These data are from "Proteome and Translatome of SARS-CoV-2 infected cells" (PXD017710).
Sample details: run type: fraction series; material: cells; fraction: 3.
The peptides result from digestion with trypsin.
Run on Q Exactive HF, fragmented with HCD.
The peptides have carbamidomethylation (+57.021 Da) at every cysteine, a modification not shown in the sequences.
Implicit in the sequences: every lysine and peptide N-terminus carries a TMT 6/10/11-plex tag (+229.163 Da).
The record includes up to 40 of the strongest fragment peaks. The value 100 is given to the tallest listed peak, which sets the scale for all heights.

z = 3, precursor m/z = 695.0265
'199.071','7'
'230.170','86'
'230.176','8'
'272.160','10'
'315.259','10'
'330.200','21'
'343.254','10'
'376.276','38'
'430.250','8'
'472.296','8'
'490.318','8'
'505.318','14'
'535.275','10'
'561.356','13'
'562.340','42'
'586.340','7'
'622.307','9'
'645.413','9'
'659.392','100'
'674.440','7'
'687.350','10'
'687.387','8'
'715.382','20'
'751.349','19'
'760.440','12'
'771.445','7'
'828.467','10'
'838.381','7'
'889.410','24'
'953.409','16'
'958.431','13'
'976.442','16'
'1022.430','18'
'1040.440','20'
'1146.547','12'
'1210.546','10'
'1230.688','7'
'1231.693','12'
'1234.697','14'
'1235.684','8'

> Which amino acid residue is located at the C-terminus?
K (lysine).

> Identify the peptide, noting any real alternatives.
GM(ox)TSESDSIGLTPGEK
Certainty: 0.99
Other possibilities: none found

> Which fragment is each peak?
230.17 -> tag ion, 272.16 -> internal GLT, 330.20 -> y4(2+), 376.28 -> y1, 505.32 -> y2, 535.28 -> b3, 562.34 -> y3, 622.31 -> b4, 659.39 -> y4, 687.35 -> b5-64, 751.35 -> b5, 760.44 -> y5, 838.38 -> b6, 889.41 -> b7-64, 953.41 -> b7, 976.44 -> b8-64, 1022.43 -> b8-18, 1040.44 -> b8, 1146.55 -> b10-64, 1210.55 -> b10